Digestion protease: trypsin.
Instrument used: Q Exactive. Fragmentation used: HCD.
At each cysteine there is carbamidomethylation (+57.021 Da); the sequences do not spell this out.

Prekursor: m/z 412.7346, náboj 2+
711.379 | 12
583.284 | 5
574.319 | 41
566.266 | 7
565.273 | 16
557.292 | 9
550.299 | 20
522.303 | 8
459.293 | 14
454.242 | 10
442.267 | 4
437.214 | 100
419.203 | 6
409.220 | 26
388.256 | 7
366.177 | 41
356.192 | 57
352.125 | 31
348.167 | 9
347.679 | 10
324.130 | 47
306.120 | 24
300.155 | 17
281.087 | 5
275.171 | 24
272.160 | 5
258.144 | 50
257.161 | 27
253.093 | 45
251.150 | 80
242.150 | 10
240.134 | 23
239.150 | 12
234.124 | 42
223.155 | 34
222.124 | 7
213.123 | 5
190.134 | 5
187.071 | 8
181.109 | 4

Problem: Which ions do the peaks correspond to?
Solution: b4 (437.214), b2 (251.150), y6^2+ (356.192), y2-NH3 (258.144), int. HDA (324.130), int. HD (253.093), y5 (574.319), b3 (366.177), a2 (223.155), y2-H2O (257.161), a4 (409.220), y2 (275.171), b5 (550.299), int. DAI (300.155), y4 (459.293), y6 (711.379), int. IQ (242.150), y6-NH3^2+ (347.679), y5-NH3 (557.292), b3-H2O (348.167), a5 (522.303), int. DA (187.071), y3 (388.256), b4-H2O (419.203), y4-NH3 (442.267)

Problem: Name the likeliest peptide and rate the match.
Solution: LHDAIQK, 0.99

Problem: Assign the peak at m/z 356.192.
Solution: The peak at m/z 356.192 is assigned to y6^2+, which represents the last 6 residues (HDAIQK), charge 2+.

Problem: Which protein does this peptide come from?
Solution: Paraflagellar rod protein 2C (LMXM_16_1430, E9AQV6), residues 369 to 375.